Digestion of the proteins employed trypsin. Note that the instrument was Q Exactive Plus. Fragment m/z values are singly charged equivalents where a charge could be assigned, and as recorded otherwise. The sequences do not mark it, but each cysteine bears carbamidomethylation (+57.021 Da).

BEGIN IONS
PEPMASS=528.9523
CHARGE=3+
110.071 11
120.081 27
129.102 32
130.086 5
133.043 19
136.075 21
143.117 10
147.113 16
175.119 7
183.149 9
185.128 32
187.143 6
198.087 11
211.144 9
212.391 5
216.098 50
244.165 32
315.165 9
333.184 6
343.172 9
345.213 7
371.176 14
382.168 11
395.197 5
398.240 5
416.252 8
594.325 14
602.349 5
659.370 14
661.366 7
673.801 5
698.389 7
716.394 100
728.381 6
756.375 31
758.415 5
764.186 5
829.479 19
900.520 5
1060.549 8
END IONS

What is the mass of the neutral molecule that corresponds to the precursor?
1583.835 Da, obtained as 3 × (m/z − 1.00728).

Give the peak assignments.
| m/z | ion |
|---|---|
| 147.113 | y1 +K |
| 244.165 | y2 +P |
| 345.213 | y3 +T |
| 416.252 | y4 +A |
| 602.349 | y6 +SV |
| 659.370 | y7 +G |
| 716.394 | y8 +G |
| 829.479 | y9 +L |
| 900.520 | y10 +A |
| 1060.549 | y11 +C |
| 216.098 | b2 +TN |
| 315.165 | b3 +V |
| 756.375 | b7 |
| 129.102 | y1-H2O |
| 130.086 | y1-NH3 |
| 398.240 | y4-H2O |
| 698.389 | y8-H2O |
| 198.087 | b2-H2O |
| 395.197 | b4-NH3 |
| 183.149 | internal-PI-CO |
| 185.128 | internal-AL |
| 211.144 | internal-PI |
| 371.176 | internal-PIC |
| 133.043 | imm C(cam) |

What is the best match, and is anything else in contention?
1. TNVPICALGGSVATPK - very strong

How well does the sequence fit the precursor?
The error is +0.6 ppm, given a calculated m/z of 528.9520.

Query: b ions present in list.
b2, b3 and b7.

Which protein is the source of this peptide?
Carboxypeptidase Q (SAMN05444388_10457, A0A1M5M5Z8), residues 107 to 122.

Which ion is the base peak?
m/z 716.394 is assigned as y8, that is, the last 8 residues (GGSVATPK), charge 1+.